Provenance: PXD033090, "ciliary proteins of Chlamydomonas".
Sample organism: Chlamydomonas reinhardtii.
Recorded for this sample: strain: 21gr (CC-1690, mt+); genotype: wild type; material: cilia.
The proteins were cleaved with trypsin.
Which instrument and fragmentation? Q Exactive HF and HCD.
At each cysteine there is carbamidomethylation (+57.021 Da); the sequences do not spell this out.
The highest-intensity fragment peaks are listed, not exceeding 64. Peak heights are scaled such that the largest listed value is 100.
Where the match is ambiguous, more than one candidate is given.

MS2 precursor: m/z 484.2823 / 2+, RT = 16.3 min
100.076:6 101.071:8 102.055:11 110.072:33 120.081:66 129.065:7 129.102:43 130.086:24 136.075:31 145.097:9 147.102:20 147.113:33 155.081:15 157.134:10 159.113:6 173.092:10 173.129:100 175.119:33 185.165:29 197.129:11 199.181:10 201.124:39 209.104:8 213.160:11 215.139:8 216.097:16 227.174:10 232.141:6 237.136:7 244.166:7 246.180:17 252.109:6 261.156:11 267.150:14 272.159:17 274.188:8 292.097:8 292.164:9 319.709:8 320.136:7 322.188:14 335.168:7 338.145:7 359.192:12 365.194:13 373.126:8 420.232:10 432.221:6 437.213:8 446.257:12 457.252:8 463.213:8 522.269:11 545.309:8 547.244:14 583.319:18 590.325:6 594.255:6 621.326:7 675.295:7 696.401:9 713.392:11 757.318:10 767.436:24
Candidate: SLALHAEVK (confident)
Mods: none
Chemical formula: C43H74N12O13
Calculated monoisotopic mass: 966.5498 Da
Error: +0.2 ppm
Bond coverage: 6 of 8
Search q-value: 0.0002
Source protein: Translin-associated factor X-interacting protein 1 N-terminal domain-containing protein (CHLRE_14g627650v5, A0A2K3CYI2)
Protein's organism: Chlamydomonas reinhardtii
What each peak is: 147.113 = y1 | 246.180 = y2 | 446.257 = y4 | 583.319 = y5 | 292.164 = y5++ | 696.401 = y6 | 767.436 = y7 | 201.124 = b2 | 272.159 = b3 | 129.102 = y1-H2O | 130.086 = y1-NH3 | 173.129 = a2 | 244.166 = a3 | 320.136 = HAE-H2O internal | 322.188 = ALH internal | 338.145 = HAE internal | 437.213 = HAEV internal | 102.055 = imm(E) | 110.072 = imm(H)